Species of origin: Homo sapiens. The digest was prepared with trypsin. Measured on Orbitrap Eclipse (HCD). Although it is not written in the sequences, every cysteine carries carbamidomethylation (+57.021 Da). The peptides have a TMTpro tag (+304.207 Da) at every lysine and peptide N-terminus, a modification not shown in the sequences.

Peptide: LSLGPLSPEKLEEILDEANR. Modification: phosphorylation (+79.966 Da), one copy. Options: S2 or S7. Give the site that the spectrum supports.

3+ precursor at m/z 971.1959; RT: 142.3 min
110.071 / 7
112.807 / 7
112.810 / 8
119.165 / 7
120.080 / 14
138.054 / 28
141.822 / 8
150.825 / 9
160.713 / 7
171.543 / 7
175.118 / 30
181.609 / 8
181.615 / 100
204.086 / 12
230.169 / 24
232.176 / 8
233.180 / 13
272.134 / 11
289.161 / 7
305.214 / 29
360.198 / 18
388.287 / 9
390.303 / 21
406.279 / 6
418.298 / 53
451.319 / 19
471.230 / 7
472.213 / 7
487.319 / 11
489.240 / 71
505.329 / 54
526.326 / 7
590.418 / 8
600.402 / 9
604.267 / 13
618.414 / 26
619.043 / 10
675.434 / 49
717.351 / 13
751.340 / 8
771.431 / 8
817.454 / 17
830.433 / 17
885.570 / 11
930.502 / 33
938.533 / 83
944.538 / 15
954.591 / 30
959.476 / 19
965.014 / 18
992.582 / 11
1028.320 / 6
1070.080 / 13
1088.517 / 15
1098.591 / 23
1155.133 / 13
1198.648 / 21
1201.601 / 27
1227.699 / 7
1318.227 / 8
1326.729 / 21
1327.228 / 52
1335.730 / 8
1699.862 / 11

The residue carrying it is S7: LSLGPLS(ph)PEKLEEILDEANR. With the modification on S7 there is a fit to b2 at 505.329, b3 at 618.414 and b4 at 675.434; with it on S2 there is not.

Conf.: 99%
Interpreted peaks:
* 175.118 = y1 +R
* 289.161 = y2 +N
* 360.198 = y3 +A
* 489.240 = y4 +E
* 604.267 = y5 +D
* 717.351 = y6 +L
* 830.433 = y7 +I
* 959.476 = y8 +E
* 1088.517 = y9 +E
* 1201.601 = y10 +L
* 817.454 = y11++ +K
* 930.502 = y13++ +PE
* 418.298 = b1 +L
* 505.329 = b2 +S
* 618.414 = b3 +L
* 675.434 = b4 +G
* 885.570 = b6 +PL
* 272.134 = y2-NH3
* 471.230 = y4-H2O
* 472.213 = y4-NH3
* 965.014 = y14-H3PO4++
* 1070.080 = y16-H3PO4++
* 1098.591 = y17-H3PO4++
* 1155.133 = y18-H3PO4++
* 1198.648 = y19-H3PO4++
* 487.319 = b2-H2O
* 600.402 = b3-H2O
* 954.591 = b7-H3PO4
* 992.582 = b13-H3PO4++
* 1227.699 = b17-H3PO4++
* 390.303 = a1
* 590.418 = a3
* 938.533 = precursor-H3PO4+++
* 305.214 = intact tag